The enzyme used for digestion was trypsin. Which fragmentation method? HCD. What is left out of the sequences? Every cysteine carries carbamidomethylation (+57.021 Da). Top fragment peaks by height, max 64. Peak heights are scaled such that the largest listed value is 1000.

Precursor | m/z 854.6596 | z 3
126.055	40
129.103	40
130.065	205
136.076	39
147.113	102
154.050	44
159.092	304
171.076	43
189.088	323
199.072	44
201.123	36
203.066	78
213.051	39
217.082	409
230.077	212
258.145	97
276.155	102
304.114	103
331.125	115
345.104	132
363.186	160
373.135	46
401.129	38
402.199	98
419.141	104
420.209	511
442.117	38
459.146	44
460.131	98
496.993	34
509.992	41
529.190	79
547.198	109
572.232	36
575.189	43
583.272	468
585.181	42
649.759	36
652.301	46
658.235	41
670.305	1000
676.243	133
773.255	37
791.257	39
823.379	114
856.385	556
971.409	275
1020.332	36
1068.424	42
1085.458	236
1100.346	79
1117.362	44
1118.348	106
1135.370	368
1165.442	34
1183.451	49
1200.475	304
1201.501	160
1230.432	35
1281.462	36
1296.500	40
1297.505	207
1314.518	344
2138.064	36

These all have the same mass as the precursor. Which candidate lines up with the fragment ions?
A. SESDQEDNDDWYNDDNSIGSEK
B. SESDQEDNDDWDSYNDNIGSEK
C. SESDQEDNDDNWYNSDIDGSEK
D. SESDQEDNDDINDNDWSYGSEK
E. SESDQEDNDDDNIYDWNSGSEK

Answer: D, SESDQEDNDDINDNDWSYGSEK. In terms of matched b and y ions, the counts are 12 for A, 12 for B, 12 for C, 18 for D and 13 for E.

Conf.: 0.99
Annotated peaks: 129.10 = y1-H2O, 136.08 = immonium Y, 147.11 = y1, 159.09 = immonium W, 189.09 = a2, 199.07 = b2-H2O, 203.07 = internal SD, 217.08 = b2, 230.08 = internal DN, 258.15 = y2-H2O, 276.16 = y2, 304.11 = b3, 331.13 = internal SDQ, 345.10 = internal DND, 363.19 = y3, 373.14 = internal DQE, 401.13 = b4-H2O, 402.20 = y4-H2O, 419.14 = b4, 420.21 = y4, 459.15 = internal NDND, 460.13 = internal DNDD, 529.19 = b5-H2O, 547.20 = b5, 583.27 = y5, 652.30 = y6-H2O, 658.24 = b6-H2O, 670.31 = y6, 676.24 = b6, 773.26 = b7-H2O, 856.39 = y7, 971.41 = y8, 1020.33 = b9, 1068.42 = y9-NH3, 1085.46 = y9, 1117.36 = b10-H2O, 1118.35 = b10-NH3, 1135.37 = b10, 1183.45 = y10-NH3, 1200.48 = y10, 1230.43 = b11-H2O, 1296.50 = y11-H2O, 1297.51 = y11-NH3, 1314.52 = y11